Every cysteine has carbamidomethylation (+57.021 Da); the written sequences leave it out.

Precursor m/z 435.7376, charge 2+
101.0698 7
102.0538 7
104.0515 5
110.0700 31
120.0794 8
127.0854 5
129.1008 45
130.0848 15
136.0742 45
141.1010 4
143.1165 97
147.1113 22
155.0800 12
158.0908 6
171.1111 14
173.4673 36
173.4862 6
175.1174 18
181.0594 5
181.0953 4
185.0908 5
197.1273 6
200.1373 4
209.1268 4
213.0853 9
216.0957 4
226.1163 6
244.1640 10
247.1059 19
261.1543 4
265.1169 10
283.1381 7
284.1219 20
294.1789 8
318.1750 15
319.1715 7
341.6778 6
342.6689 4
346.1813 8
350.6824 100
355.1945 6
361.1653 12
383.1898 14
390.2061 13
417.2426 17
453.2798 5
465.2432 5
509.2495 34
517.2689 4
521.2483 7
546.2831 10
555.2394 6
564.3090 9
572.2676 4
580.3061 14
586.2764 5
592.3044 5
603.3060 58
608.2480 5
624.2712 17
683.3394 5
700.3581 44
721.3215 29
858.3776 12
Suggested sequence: GLPGEVGNK 99%
PTMs: none | Chemical formula: C37H63N11O13 | Calculated monoisotopic mass: 869.4607 Da | Mass error: -0.0 ppm | Bond coverage: 7 of 8 | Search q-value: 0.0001 | Source protein: Phosphorylase b kinase regulatory subunit (ROHU_015029, A0A498NR97) | Protein positions: 428-436 | Order not shown by the fragments: G1-L2
Fragment annotation: 102.05 imm E; 127.09 int(PG-CO); 129.10 y1-H2O; 130.08 y1-NH3; 143.12 a2; 147.11 y1; 155.08 int(PG); 171.11 b2; 209.13 y4++; 261.15 y2; 284.12 int(PGE); 318.18 y3; 341.68 y7-H2O++; 350.68 y7++; 383.19 int(PGEV); 417.24 y4; 546.28 y5; 586.28 y6-NH3; 592.30 b7-H2O; 603.31 y6; 700.36 y7

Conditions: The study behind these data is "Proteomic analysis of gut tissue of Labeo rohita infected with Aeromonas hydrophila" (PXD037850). The sample material stems from Labeo rohita. The sample: material: intestine tissue; treatment: vehicle (PBS injection); time: 48 hours post infection. The protease used was trypsin. Setup: Orbitrap Fusion, HCD.